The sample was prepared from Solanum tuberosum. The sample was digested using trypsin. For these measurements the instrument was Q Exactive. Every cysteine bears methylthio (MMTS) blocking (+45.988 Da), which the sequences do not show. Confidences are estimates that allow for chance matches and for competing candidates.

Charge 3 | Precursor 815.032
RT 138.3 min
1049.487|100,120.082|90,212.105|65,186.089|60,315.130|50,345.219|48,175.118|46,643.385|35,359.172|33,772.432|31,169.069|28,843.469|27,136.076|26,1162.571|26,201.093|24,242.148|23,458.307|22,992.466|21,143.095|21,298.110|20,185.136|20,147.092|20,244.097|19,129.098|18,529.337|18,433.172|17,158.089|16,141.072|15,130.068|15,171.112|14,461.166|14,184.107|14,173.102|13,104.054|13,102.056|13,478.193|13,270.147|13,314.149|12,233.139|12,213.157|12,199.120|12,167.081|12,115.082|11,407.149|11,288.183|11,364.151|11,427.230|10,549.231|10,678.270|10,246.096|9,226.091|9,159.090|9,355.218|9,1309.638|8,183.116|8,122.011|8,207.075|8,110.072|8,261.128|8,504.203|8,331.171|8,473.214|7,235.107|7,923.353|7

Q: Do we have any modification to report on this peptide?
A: No, nothing to report.

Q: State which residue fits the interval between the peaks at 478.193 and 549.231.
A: Delta = 71.038; match: alanine (A) (residue mass 71.037).

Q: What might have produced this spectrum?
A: ANEYAEMNPNFLGCAENALGIR
How sure: 0.99

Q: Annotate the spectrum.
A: 102.056 [immonium E], 104.054 [immonium M], 120.082 [immonium F], 136.076 [immonium Y], 171.112 [internal LG], 175.118 [y1+], 184.107 [internal NP-CO], 186.089 [b2+], 212.105 [internal NP], 235.107 [internal YA], 242.148 [internal ALG], 315.130 [b3+], 345.219 [y3+], 359.172 [internal PNF], 364.151 [internal EYA], 458.307 [y4+], 461.166 [b4-NH3+], 473.214 [internal NPNF], 478.193 [b4+], 549.231 [b5+], 643.385 [y6+], 678.270 [b6+], 772.432 [y7+], 843.469 [y8+], 923.353 [b8+], 992.466 [y9+], 1049.487 [y10+], 1162.571 [y11+], 1309.638 [y12+]

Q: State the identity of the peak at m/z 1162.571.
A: m/z 1162.571 is identified as y11+, representing the last 11 residues (LGCAENALGIR), charge 1+.